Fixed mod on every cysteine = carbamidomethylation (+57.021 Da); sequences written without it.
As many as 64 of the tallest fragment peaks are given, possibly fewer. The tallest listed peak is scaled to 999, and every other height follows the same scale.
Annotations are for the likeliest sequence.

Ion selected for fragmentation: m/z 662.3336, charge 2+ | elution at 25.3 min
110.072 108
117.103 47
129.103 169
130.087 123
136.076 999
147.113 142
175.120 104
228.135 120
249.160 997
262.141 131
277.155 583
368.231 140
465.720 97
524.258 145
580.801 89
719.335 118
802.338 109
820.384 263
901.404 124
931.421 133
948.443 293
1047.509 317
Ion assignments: 147.113 y1 +K; 262.141 y2 +D; 719.335 y6; 820.384 y7 +T; 948.443 y8 +Q; 1047.509 y9 +V; 524.258 y9^2; 580.801 y10^2 +L; 277.155 b2 +YL; 129.103 y1-H2O; 130.087 y1-NH3; 931.421 y8-NH3; 465.720 y8-H2O^2; 249.160 a2; 228.135 internal VQ; 136.076 Y immonium
First choice: YLVQTGRDEDK - near certain, 99%
Precursor error: +4.5 ppm
Share of listed intensity explained: 88%
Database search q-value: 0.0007
Protein match: Cytoplasmic aconitate hydratase (ACO1, A0A9L0STE1)
Residues: 436-446
Organism: Equus caballus
Measured neutral mass: 1322.653 Da
Order not shown by the fragments: G6-E9

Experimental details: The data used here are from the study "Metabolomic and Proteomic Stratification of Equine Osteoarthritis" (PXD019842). The analysed material came from Equus caballus. Digested with trypsin. Measured on Q Exactive.